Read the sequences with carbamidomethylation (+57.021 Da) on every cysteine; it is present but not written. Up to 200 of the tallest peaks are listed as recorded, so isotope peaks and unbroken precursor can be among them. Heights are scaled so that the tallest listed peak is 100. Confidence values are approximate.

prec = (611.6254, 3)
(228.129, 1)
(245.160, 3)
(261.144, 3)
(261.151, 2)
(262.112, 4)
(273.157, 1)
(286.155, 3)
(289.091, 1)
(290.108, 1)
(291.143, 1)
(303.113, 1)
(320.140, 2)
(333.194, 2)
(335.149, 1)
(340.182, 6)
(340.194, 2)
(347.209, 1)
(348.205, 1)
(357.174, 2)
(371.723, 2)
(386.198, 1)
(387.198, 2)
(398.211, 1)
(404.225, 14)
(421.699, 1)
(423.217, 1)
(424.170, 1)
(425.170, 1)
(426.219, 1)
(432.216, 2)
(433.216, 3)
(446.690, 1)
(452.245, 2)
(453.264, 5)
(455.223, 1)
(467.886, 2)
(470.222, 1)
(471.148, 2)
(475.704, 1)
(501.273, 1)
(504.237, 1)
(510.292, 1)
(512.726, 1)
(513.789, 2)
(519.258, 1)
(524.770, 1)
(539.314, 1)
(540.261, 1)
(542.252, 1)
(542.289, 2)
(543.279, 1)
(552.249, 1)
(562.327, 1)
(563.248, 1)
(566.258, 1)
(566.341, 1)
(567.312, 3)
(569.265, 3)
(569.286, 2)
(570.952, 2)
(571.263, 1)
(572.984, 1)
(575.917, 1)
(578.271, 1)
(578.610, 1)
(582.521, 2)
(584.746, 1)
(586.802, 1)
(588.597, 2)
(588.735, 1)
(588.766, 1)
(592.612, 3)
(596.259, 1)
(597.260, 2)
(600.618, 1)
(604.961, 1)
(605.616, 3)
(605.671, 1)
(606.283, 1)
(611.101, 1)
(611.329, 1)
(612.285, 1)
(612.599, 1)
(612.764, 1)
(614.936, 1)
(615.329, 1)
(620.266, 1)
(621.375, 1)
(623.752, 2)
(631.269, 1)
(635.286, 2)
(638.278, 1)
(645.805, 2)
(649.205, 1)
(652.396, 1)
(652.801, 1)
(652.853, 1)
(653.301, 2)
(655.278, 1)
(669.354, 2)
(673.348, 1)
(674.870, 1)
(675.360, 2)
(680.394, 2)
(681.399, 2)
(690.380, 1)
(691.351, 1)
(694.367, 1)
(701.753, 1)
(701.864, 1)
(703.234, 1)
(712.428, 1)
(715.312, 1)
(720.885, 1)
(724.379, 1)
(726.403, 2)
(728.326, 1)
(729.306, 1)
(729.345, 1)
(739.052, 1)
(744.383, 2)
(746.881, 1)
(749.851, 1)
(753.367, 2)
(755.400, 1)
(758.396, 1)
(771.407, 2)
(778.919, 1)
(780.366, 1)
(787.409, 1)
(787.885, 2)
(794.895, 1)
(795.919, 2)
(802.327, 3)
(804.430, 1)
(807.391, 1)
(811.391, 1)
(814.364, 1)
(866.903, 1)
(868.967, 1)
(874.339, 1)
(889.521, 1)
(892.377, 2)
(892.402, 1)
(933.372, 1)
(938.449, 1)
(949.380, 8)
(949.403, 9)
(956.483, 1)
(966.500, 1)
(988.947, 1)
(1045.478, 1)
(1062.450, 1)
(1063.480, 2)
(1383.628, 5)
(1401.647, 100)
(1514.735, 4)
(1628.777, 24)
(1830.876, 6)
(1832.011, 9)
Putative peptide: GFGGIPIEIGYCNGHNK 0.99
Share of listed intensity explained: 46%
Neutral mass: 1831.854 Da
Residues the ladder does not order: G1-F2, N13-G14, N16-K17
Ions assigned: 261.15 (y2), 398.21 (y3), 569.29 (y5), 729.31 (y6), 892.38 (y7), 446.69 (y7++), 949.40 (y8), 596.26 (y10++), 652.80 (y11++), 1401.65 (y12), 1514.74 (y13), 1628.78 (y15), 262.11 (b3), 432.22 (b5), 771.41 (b8), 552.25 (y5-NH3), 1383.63 (y12-H2O), 404.23 (a5), 605.62 (precursor-H2O+++), 510.29 (int. PIEIG), 673.35 (int. PIEIGY)

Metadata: Proteolytic enzyme: trypsin.